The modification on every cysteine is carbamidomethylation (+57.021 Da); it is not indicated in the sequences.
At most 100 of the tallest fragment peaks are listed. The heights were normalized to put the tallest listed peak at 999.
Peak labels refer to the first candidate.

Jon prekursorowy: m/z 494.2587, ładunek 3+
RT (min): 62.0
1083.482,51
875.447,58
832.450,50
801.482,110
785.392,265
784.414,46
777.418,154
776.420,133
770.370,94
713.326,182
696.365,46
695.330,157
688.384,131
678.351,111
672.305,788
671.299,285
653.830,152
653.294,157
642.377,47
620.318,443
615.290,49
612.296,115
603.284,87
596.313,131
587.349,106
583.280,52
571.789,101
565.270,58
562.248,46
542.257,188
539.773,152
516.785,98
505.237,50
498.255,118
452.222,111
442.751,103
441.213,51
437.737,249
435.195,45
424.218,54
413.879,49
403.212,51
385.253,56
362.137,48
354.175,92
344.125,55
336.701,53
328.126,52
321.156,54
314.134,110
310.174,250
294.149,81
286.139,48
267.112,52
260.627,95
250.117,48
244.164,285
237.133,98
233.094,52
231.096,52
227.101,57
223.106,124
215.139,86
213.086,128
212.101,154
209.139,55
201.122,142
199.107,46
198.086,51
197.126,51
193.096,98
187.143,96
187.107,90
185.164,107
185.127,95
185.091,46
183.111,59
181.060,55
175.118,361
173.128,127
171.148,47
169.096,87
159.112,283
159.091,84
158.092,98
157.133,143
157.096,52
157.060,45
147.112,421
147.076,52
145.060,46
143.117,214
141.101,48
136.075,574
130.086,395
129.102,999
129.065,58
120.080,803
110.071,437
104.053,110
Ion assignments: 175.118 is y1 +R | 452.222 is y3 +NY | 615.290 is y4 +Y | 672.305 is y5 +G | 785.392 is y6 +L | 583.280 is b5 | 696.365 is b6 +I | 653.830 is b11++ | 158.092 is y1-NH3 | 321.156 is y2-NH3 | 435.195 is y3-NH3 | 498.255 is y8-NH3++ | 354.175 is b3-H2O | 565.270 is b5-H2O | 678.351 is b6-H2O | 136.075 is imm(Y)
Interpretation: EKNPNILGYNYR
Reliability: 99%
Modifications: none; Chemical formula: C66H101N19O20; Calculated mass: 1479.7470 Da; Mass error: +4.9 ppm; Cleavages seen: 6 of 11; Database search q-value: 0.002; From protein: SNX8 (MEDL_64588, A0A8S3VHE9); Precursor neutral mass: 1479.754 Da

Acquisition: The sample derives from Mytilus edulis. Recorded for this sample: material: digestive gland mitochondria; extract: phosphoprotein enrichment; treatment: hypoxia-reoxygenation (10 min anoxia, 15 min reoxygenation). Enzyme: trypsin. Data acquired on Q Exactive.